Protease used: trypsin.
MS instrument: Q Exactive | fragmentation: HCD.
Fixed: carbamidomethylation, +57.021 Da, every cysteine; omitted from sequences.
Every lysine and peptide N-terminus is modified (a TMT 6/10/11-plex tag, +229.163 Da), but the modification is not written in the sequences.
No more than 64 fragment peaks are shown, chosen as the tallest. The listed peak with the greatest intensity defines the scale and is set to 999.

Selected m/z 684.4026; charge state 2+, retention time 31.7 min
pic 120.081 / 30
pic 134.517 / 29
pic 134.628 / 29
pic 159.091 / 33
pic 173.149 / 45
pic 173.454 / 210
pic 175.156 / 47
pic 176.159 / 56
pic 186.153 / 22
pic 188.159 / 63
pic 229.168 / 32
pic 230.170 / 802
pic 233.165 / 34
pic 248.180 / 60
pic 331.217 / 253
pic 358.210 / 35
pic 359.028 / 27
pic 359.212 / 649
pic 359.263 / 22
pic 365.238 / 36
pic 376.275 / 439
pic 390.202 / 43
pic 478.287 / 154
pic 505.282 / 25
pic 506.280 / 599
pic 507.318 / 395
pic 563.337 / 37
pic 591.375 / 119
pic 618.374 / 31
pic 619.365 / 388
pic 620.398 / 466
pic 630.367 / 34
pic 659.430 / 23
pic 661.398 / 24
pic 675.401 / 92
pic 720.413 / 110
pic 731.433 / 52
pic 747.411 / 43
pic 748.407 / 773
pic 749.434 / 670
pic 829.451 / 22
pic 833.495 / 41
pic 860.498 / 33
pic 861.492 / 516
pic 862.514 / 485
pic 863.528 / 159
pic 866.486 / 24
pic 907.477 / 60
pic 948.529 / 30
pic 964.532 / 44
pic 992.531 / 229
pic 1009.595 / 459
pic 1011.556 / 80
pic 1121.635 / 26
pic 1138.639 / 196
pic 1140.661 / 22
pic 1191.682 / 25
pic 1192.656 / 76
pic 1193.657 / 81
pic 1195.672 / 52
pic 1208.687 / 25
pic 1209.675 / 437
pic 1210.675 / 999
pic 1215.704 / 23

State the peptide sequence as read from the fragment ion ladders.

Precursor (2+) at m/z 684.4026: neutral mass 1366.791 Da.

y ions, from the C-terminus, starting at water plus a proton (19.018):
y1 376.275: +357.257 = K(+229.16)
y2 507.318: +131.043 = M
y3 620.398: +113.080 = L/I
y4 749.434: +129.036 = E
y6 1009.595: +260.161 = possibly F + L/I
Beyond the last y ion, up to the whole peptide (MH+): 358.20 = E with the terminal +229.16

Here is the b series, read from the N-terminus and starting from a proton (1.007):
b1 359.212: +358.205 = E with the terminal +229.16
b2 506.280: +147.068 = F
b3 619.365: +113.085 = L/I
b4 748.407: +129.042 = E
b5 861.492: +113.085 = L/I
b6 992.531: +131.039 = M
Subtracting water and the last b ion from MH+: 357.26 = K(+229.16)

The spectrum matches EFIELMK, whose calculated mass is 1366.794 Da. Telling L from I takes more than these masses.

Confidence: 99%
Fragment ions: y1 (376.275); y2 (507.318); y3 (620.398); y4 (749.434); y6 (1009.595); b1 (359.212); b2 (506.280); b3 (619.365); b4 (748.407); b5 (861.492); b6 (992.531); y4-H2O (731.433); a1 (331.217); a2 (478.287); a3 (591.375); a4 (720.413); a5 (833.495); a6 (964.532); prec-H2O 2+ (675.401); int(FIE) (390.202); Imm-F (120.081); whole tag (230.170)